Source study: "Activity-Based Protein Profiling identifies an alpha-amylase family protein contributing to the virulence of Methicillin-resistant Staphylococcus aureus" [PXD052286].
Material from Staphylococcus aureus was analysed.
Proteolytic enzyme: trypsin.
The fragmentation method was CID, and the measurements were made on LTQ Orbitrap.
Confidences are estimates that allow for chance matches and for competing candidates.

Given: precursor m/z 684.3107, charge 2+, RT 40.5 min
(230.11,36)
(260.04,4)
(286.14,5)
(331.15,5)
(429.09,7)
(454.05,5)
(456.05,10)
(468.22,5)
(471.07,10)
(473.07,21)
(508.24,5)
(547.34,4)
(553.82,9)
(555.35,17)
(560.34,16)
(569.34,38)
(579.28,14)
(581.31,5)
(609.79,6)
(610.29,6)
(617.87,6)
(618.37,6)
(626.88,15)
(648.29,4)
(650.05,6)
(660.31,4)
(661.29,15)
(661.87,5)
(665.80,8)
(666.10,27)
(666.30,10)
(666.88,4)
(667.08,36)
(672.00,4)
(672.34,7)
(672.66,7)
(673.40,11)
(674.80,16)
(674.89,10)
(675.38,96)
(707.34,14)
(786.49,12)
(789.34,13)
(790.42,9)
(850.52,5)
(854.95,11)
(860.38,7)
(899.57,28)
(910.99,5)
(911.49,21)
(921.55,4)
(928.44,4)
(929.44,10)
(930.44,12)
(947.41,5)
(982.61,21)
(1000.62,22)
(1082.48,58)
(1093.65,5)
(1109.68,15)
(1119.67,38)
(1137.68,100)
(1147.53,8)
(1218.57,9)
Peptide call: GDIPDYQASSLAM
Confidence in the match: very strong, 99%
Could also be: n/a
Elemental formula: C58H90N14O22S
Calculated mass: 1366.6075 Da
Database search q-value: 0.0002
Protein: Pyrimidine-nucleoside phosphorylase (pdp, Q99SC3)
Taxon: Staphylococcus aureus
Peptide ends: one end was not made by the enzyme
Order not fixed by the main ion series: G1-I3, P4-Y6, S10-L11
Peak identities:
(230.11,36) <unknown>
(260.04,4) <unknown>
(286.14,5) <b3>
(331.15,5) <unknown>
(429.09,7) <unknown>
(454.05,5) <unknown>
(456.05,10) <unknown>
(468.22,5) <unknown>
(471.07,10) <unknown>
(473.07,21) <unknown>
(508.24,5) <y5>
(547.34,4) <unknown>
(553.82,9) <unknown>
(555.35,17) <unknown>
(560.34,16) <unknown>
(569.34,38) <unknown>
(579.28,14) <y6>
(581.31,5) <unknown>
(609.79,6) <unknown>
(610.29,6) <unknown>
(617.87,6) <unknown>
(618.37,6) <unknown>
(626.88,15) <unknown>
(648.29,4) <unknown>
(650.05,6) <unknown>
(660.31,4) <unknown>
(661.29,15) <b6>
(661.87,5) <unknown>
(665.80,8) <unknown>
(666.10,27) <unknown>
(666.30,10) <unknown>
(666.88,4) <unknown>
(667.08,36) <unknown>
(672.00,4) <unknown>
(672.34,7) <unknown>
(672.66,7) <unknown>
(673.40,11) <unknown>
(674.80,16) <unknown>
(674.89,10) <unknown>
(675.38,96) <unknown>
(707.34,14) <y7>
(786.49,12) <unknown>
(789.34,13) <b7>
(790.42,9) <unknown>
(850.52,5) <unknown>
(854.95,11) <unknown>
(860.38,7) <b8>
(899.57,28) <unknown>
(910.99,5) <unknown>
(911.49,21) <unknown>
(921.55,4) <unknown>
(928.44,4) <unknown>
(929.44,10) <unknown>
(930.44,12) <unknown>
(947.41,5) <b9>
(982.61,21) <unknown>
(1000.62,22) <unknown>
(1082.48,58) <y10>
(1093.65,5) <unknown>
(1109.68,15) <unknown>
(1119.67,38) <unknown>
(1137.68,100) <unknown>
(1147.53,8) <b11>
(1218.57,9) <b12>